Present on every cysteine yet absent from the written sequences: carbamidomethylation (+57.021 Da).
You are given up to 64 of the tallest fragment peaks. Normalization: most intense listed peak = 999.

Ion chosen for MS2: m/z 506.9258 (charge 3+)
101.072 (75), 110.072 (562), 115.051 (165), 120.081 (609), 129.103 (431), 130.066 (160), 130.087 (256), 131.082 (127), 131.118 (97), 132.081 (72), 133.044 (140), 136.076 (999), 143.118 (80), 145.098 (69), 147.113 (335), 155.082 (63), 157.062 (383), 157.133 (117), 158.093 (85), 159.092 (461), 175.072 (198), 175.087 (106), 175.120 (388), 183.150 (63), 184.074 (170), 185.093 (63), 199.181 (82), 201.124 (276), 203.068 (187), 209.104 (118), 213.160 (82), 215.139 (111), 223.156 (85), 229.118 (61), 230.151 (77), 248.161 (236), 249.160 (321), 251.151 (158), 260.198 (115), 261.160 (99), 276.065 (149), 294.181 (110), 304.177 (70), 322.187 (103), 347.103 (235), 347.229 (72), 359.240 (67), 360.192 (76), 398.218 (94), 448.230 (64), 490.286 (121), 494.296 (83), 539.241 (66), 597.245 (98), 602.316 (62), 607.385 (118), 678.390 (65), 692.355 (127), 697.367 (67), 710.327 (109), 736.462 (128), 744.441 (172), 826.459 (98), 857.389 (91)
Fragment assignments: 147.113 -> y1+; 248.161 -> y2+; 347.229 -> y3+; 494.296 -> y4+; 607.385 -> y5+; 744.441 -> y6+; 602.316 -> y10++; 203.068 -> b2+; 129.103 -> y1-H2O+; 130.087 -> y1-NH3+; 230.151 -> y2-H2O+; 175.072 -> a2+; 322.187 -> int. ALH; 347.103 -> int. CDA; 398.218 -> int. HLF; 110.072 -> H immonium; 120.081 -> F immonium; 133.044 -> C(cam) immonium
Ranked matches: {"SDICDALHLFVTK": "near certain, 99%"}
Calculated monoisotopic mass: 1517.7548 Da | Error: +0.5 ppm | Share of listed intensity explained: 37% | Bonds covered: 8 of 12 | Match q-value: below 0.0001 | Source protein: Chromosome segregation protein Cse1 (NCU04104, Q1K6V2) | Organism: Neurospora crassa

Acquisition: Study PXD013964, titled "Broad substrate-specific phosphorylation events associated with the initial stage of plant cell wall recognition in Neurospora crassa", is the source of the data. The biological source of the sample is Neurospora crassa. Conditions of this sample: strain: FGSC 2489; genotype: wild type; medium: Vogel's salts, pre-grown on 2% sucrose; treatment: D-xylose; dose: 2 mM; time: 2 minute. Digestion was done with trypsin. Mass spectrometer: Q Exactive.